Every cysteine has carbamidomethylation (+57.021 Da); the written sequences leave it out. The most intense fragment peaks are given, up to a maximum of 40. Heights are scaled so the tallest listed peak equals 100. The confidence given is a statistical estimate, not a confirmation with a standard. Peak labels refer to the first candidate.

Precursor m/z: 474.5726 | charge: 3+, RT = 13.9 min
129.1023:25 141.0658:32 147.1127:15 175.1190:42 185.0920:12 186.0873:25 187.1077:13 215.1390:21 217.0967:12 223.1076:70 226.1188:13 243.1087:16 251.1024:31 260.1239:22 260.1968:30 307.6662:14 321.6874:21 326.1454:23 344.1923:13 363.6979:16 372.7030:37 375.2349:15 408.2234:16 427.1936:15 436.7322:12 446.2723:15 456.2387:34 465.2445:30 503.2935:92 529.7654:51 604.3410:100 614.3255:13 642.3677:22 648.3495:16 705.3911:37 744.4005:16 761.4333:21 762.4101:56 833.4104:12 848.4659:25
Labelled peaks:
ion	m/z
y1 +R	175.1190
y6	833.4104
y8(2+) +PQ	529.7654
b2 +SY	251.1024
a2	223.1076
Top hit: SYLPQQQQHHR [0.90]
PTMs: none; Molecular formula: C61H92N22O18; Precursor mass error: -0.0 ppm; Bonds covered: 4 of 10; From protein: RING-type E3 ubiquitin transferase (A0A0F7SQK2); Species: Phaffia rhodozyma; Observed mass: 1420.696 Da

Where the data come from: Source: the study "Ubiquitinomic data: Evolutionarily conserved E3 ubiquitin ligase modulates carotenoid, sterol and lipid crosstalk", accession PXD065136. Biological source: Phaffia rhodozyma. Experimental condition: strain: CBS 6938; material: cells; time: 12 h culture; extract: K-ε-GG ubiquitin remnant peptide enrichment. Proteins were subjected to digestion with trypsin. Fragmentation: HCD; instrument: Q Exactive HF-X.